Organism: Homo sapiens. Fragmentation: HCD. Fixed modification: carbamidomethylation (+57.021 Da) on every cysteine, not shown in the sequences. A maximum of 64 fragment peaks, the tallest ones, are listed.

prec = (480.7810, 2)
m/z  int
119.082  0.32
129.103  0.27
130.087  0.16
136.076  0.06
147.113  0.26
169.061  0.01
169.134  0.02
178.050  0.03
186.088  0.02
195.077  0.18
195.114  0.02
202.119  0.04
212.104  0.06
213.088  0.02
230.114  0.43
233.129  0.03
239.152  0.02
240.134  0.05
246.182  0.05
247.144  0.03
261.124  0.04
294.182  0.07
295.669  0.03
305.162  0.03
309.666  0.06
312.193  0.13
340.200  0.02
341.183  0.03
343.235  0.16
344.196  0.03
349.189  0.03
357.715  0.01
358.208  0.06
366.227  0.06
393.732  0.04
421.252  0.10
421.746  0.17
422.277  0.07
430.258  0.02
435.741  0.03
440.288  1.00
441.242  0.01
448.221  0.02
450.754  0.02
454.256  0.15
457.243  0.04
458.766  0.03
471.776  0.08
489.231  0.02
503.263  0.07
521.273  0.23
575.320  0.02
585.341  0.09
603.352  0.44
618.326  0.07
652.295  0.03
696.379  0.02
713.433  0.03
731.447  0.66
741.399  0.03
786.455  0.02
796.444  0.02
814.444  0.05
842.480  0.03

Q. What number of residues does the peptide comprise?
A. 8 amino acid residues.

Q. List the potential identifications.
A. TQKYPPVK, probability 0.99

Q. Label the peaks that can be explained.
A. 147.113 [y1+]; 246.182 [y2+]; 343.235 [y3+]; 440.288 [y4+]; 603.352 [y5+]; 731.447 [y6+]; 366.227 [y6++]; 430.258 [y7++]; 230.114 [b2+]; 358.208 [b3+]; 521.273 [b4+]; 618.326 [b5+]; 309.666 [b5++]; 814.444 [b7+]; 129.103 [y1-H2O+]; 130.087 [y1-NH3+]; 422.277 [y4-H2O+]; 357.715 [y6-NH3++]; 842.480 [y7-NH3+]; 421.746 [y7-NH3++]; 212.104 [b2-H2O+]; 213.088 [b2-NH3+]; 340.200 [b3-H2O+]; 341.183 [b3-NH3+]; 503.263 [b4-H2O+]; 349.189 [b6-H2O++]; 796.444 [b7-H2O+]; 202.119 [a2+]; 786.455 [a7+]; 471.776 [prec-H2O++]; 195.114 [internal-PP]; 233.129 [internal-YP-CO]; 261.124 [internal-YP]; 294.182 [internal-PPV]; 457.243 [internal-YPPV]; 136.076 [immonium Y]